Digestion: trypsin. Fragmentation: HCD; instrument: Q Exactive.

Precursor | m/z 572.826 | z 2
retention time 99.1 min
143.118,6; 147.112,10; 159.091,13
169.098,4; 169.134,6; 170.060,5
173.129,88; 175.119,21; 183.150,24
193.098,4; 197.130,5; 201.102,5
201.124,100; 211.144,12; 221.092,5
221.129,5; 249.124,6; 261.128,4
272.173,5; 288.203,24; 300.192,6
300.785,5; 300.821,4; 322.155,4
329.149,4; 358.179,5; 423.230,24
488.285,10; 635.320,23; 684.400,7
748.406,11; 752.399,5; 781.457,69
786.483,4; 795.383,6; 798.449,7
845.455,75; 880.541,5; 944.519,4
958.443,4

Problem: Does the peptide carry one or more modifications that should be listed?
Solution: Yes, the following: oxidation on M6.

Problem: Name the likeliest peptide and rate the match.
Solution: SLVPLM(+15.99)AEIR
Posterior probability: 99%

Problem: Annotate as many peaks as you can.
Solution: 175.119 (y(1)), 288.203 (y(2)), 488.285 (y(4)), 635.320 (y(5)), 748.406 (y(6)), 845.455 (y(7)), 423.230 (y(7)(2+)), 944.519 (y(8)), 201.124 (b(2)), 300.192 (b(3)), 684.400 (y(6)-CH4SO), 781.457 (y(7)-CH4SO), 173.129 (a(2)), 169.134 (VP-CO internal), 183.150 (PL-CO internal), 197.130 (VP internal), 211.144 (PL internal), 261.128 (LM(+15.99) internal), 358.179 (PLM(+15.99) internal)

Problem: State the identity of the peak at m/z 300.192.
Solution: The peak at m/z 300.192 is assigned to b(3), which represents the first 3 residues (SLV), charge 1+.